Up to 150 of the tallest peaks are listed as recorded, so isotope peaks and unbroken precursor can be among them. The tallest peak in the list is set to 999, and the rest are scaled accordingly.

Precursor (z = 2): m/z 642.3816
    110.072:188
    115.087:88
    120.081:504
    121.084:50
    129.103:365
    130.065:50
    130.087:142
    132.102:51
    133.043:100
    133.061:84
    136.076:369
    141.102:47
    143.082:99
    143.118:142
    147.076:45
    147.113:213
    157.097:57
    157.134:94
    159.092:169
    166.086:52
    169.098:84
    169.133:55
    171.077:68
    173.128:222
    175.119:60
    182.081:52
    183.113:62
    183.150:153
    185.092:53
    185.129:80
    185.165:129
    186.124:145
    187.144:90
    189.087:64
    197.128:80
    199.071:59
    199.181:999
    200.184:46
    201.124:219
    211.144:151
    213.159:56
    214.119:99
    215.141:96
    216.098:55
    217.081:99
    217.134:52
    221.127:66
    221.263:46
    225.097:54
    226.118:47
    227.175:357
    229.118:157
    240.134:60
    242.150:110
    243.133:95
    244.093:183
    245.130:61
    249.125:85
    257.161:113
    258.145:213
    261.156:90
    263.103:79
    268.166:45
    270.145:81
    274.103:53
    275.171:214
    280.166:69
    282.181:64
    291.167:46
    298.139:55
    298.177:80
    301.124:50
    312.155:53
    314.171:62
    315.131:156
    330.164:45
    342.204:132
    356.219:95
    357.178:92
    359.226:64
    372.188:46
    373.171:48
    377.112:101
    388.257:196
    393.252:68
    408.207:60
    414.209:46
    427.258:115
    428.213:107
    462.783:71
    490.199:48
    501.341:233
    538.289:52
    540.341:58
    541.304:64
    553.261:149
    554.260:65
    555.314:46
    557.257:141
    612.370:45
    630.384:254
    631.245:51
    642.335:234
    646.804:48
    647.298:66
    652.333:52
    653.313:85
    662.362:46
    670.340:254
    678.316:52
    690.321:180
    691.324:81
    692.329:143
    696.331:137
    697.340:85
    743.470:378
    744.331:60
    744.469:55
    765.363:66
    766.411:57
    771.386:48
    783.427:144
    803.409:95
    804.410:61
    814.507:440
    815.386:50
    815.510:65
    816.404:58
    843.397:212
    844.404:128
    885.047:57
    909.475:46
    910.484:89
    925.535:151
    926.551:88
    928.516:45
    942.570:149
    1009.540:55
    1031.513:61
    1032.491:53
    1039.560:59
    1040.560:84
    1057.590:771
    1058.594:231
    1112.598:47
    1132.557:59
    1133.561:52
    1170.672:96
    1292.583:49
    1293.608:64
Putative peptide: LLDQALELIQK, probability 99%
Monoisotopic mass: 1282.7497 Da; From protein: T-complex protein 1 subunit epsilon (CCT5, P40413); Position in protein: 129-139; Protein's organism: Saccharomyces cerevisiae; Residues the ladder does not order: none
Fragment matches: a2 (199.181); y9 (1057.590); y7 (814.507); y6 (743.470); y1-H2O (129.103); b2 (227.175); y5 (630.384); y4 (501.341); y9 iso1 (1058.594); y2 (275.171); y2-NH3 (258.145); y1 (147.113); y3 (388.257); internal DQA (315.131); y8-NH3 (925.535); y8 (942.570); b7 (783.427); y1-NH3 (130.087); b3 (342.204); internal ALEL (427.258); y2-H2O (257.161); internal LDQA (428.213); y10 (1170.672); internal LEL (356.219); internal LDQ (357.178); y9-NH3 (1040.560); y8-H2O(2+) (462.783); y7 iso1 (815.510); b5 (541.304); internal ALE (314.171); y6 iso1 (744.469); a2 iso1 (200.184); y5-H2O (612.370)

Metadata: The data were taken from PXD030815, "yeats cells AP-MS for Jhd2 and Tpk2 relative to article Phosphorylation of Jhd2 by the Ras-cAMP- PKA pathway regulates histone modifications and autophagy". Species of origin: Saccharomyces cerevisiae. Experimental condition: material: affinity-purified protein complexes from cell lysate; medium: YPD rich medium; time: grown to OD600 1.0; extract: anti-FLAG or IgG bead affinity purification, on-bead trypsin digest. Cleavage enzyme: trypsin. The fragmentation method was HCD, and the measurements were made on Q Exactive HF.